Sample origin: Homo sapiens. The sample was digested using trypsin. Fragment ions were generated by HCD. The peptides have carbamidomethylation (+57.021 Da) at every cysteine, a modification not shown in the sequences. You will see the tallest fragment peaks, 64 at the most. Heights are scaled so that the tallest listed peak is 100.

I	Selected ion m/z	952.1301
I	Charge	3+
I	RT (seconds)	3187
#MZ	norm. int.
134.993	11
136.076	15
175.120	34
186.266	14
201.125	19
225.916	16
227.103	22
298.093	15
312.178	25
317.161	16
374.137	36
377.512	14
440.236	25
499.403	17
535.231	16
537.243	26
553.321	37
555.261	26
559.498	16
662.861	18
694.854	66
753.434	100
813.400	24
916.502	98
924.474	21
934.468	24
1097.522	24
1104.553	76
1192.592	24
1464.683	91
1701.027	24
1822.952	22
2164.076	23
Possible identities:
1) Q(deam)GWTVLHEAVSTGDPEMVYTVLQHR (60%)
2) QGWTVLHEAVSTGDPEMVYTVLQHR selected as M+1 (25%)
The extra dalton could be deamidation or an isotope peak.
Organism: Homo sapiens
Neutral mass: 2853.368 Da
Explained peaks (top candidate):
* 753.434 = y6+
* 916.502 = y7+
* 1464.683 = b14-H2O+
* 1104.553 = b10-H2O+
* 553.321 = y4+
* 175.120 = y1+
* 555.261 = b5-H2O+
* 312.178 = y2+
* 440.236 = y3+
* 227.103 = internal-PE
* 201.125 = internal-TV
* 136.076 = immonium Y